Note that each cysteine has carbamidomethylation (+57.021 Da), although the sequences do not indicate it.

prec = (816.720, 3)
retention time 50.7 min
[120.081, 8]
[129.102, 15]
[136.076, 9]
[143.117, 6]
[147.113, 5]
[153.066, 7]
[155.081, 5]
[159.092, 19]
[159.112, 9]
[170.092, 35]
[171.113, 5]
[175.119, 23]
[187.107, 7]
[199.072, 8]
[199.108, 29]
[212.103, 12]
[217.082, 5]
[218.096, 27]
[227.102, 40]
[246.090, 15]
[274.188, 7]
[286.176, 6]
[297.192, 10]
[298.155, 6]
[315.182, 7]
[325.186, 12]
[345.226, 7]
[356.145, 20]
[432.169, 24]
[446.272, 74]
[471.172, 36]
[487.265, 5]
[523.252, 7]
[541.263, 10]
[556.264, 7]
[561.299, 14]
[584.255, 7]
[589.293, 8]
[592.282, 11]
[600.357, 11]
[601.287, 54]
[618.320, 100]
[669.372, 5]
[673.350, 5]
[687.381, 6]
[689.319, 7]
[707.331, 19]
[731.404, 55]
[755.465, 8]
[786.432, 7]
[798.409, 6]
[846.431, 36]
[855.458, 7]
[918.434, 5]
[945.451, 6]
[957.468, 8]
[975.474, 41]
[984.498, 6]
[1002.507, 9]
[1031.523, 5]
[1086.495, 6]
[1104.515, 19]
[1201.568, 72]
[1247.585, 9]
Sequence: NMWKFPGGLSEPEEDIGDTAVR
How sure: confident, 99%
Next best: none
Calculated mass: 2447.1427 Da | Backbone bonds with an ion: 15 of 21 | Protein match: Nucleoside diphosphate-linked moiety X motif 6 (NUDT6, P53370) | Taxon: Homo sapiens | Precursor neutral mass: 2447.138 Da
Identified fragments: y1 at 175.119, y2 at 274.188, y3 at 345.226, y4 at 446.272, y5 at 561.299, y6 at 618.320, y7 at 731.404, y8 at 846.431, y9 at 975.474, y10 at 1104.515, y11 at 1201.568, y11++ at 601.287, b2 at 246.090, b3 at 432.169, b5 at 707.331, b8 at 918.434, b11 at 1247.585, y9-H2O at 957.468, y11-H2O++ at 592.282, b5-H2O at 689.319, a2 at 218.096, GL-CO internal at 143.117, PG internal at 155.081, GL internal at 171.113, SE-H2O internal at 199.072, EP-CO internal at 199.108, PGG internal at 212.103, SE internal at 217.082, EP internal at 227.102, WK internal at 315.182, PGGL internal at 325.186, EPE internal at 356.145, PEED internal at 471.172, PGGLSE internal at 541.263, PEEDI internal at 584.255, imm F at 120.081, imm W at 159.092

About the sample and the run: organism=Homo sapiens. Protein digestion was performed with trypsin. The spectra were recorded with HCD fragmentation.